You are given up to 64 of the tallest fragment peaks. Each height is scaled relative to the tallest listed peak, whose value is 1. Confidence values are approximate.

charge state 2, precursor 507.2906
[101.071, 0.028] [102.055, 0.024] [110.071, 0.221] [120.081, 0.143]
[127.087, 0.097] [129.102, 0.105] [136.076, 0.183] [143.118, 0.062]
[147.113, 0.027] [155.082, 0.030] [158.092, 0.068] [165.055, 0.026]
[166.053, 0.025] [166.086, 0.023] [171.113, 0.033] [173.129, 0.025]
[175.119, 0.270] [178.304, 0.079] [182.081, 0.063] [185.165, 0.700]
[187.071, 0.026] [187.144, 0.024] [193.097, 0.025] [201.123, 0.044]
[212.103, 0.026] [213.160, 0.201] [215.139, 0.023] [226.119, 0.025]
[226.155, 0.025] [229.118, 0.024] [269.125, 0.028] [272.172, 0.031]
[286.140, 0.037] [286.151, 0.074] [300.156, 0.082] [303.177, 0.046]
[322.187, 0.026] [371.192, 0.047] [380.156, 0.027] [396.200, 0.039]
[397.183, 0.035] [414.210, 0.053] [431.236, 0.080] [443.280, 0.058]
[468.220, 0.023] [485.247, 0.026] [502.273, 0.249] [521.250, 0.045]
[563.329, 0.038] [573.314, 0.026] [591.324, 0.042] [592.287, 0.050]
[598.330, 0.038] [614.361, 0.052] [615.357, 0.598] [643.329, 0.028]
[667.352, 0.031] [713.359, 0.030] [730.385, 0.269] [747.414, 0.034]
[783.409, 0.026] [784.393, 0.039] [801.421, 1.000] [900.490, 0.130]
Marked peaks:
- y(7), 801.421
- a(2), 185.165
- y(5), 615.357
- y(1), 175.119
- y(6), 730.385
- y(4), 502.273
- b(2), 213.160
- y(8), 900.490
- int ADL, 300.156
- y(3), 431.236
- y(2)-NH3, 286.151
- y(1)-NH3, 158.092
- int VA-CO, 143.118
- y(3)-NH3, 414.210
- int ADLA, 371.192
- y(2), 303.177
- int DL-CO, 201.123
- y(7)-NH3, 784.393
- y(5)-NH3, 598.330
- int VAD, 286.140
- int VA, 171.113
- y(6)-NH3, 713.359
- immonium Q, 101.071
- int AD, 187.071
- y(4)-NH3, 485.247
- y(7)-H2O, 783.409
- int DL, 229.118
Rank 1: LVADLAQQR
Match confidence: 99%
Chemical formula: C43H76N14O14 | Calculated mass: 1012.5665 Da | Precursor mass error: +0.1 ppm | Matched intensity: 70% | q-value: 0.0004 | Protein: Coatomer subunit beta' (O3P69_006311, A0AAW0U2U8) | Organism: Scylla paramamosain | Precursor neutral mass: 1012.567 Da | Stretches of unproven order: none

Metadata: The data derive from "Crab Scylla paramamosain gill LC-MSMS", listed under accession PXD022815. Organism of origin: Scylla paramamosain. Enzyme: trypsin. MS2 spectra: HCD, acquired on Orbitrap Fusion Lumos.